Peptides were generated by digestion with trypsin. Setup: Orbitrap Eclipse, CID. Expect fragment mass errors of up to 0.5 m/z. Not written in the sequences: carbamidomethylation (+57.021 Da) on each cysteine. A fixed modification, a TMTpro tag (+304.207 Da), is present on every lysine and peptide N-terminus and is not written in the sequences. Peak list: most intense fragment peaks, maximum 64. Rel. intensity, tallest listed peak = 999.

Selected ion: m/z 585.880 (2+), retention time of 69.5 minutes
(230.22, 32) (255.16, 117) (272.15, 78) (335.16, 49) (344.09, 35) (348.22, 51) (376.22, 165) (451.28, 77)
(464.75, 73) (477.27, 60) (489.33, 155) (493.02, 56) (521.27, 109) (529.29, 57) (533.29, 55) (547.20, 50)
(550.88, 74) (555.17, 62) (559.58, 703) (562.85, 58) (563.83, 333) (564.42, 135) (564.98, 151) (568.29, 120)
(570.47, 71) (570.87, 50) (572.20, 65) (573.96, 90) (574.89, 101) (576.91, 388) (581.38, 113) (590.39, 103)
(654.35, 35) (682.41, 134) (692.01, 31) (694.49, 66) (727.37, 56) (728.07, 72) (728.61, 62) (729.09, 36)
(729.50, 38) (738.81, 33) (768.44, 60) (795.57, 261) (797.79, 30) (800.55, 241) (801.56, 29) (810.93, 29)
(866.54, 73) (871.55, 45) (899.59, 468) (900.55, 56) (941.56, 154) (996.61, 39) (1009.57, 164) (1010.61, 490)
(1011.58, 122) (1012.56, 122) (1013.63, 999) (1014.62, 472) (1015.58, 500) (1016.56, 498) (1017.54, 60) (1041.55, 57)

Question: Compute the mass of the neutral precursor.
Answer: 1169.745 Da, the result of (m/z minus 1.00728) times 2.

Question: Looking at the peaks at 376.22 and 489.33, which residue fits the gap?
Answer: Observed 113.11, residue mass 113.08, matched to leucine or isoleucine (L/I).

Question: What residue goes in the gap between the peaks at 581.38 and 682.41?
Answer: The difference is 101.03, which corresponds to threonine (T), residue mass 101.05.

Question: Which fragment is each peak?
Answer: y2 +PR = 272.15, y5 +PLV = 581.38, y6 +T = 682.41, y7 +L = 795.57, b1 +A = 376.22, b2 +L = 489.33, b3 +T = 590.39, b5 +PL = 800.55, b6 +V = 899.59, b7 +P = 996.61, y2-NH3 = 255.16, y5-NH3 = 564.42, a1 = 348.22, a6 = 871.55, prec-H2O²⁺ = 576.91, b5+i = 801.56, b6+i = 900.55

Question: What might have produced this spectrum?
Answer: ALTPLVPR
Estimated confidence: 0.99

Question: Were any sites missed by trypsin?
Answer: None.

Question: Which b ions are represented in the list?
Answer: b1, b2, b3, b5, b6 and b7.